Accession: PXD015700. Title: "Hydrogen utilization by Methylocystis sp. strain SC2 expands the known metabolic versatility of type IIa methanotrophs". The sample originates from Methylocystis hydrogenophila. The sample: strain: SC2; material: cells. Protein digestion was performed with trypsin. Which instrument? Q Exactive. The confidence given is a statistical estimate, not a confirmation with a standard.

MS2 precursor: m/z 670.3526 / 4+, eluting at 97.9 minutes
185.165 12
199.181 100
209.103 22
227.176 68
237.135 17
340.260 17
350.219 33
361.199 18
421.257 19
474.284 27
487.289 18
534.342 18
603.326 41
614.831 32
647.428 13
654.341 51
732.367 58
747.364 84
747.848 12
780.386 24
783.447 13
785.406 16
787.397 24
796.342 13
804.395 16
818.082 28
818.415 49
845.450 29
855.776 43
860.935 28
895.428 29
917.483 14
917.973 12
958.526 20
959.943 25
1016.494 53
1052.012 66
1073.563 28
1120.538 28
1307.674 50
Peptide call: ILIVHALETDEHPHDLLEEIWR, 99%
Mods: none; Precursor error: -1.9 ppm; Intensity explained: 86%; Bonds covered: 17 of 21; Protein: Class I SAM-dependent methyltransferase (F7D13_12345, A0ABX6EL80); Residues: 102-123
Fragment assignments: 361.199 = y2, 474.284 = y3, 603.326 = y4, 732.367 = y5, 845.450 = y6, 1073.563 = y8, 1307.674 = y10, 654.341 = y10^2, 787.397 = y12^2, 895.428 = y14^2, 959.943 = y15^2, 1016.494 = y16^2, 1052.012 = y17^2, 1120.538 = y18^2, 747.364 = y18^3, 780.386 = y19^3, 818.082 = y20^3, 855.776 = y21^3, 227.176 = b2, 340.260 = b3, 647.428 = b6, 860.935 = b15^2, 917.483 = b16^2, 199.181 = a2, 209.103 = internal HA, 237.135 = internal VH, 350.219 = internal IVH, 421.257 = internal IVHA, 818.415 = y20^3 13C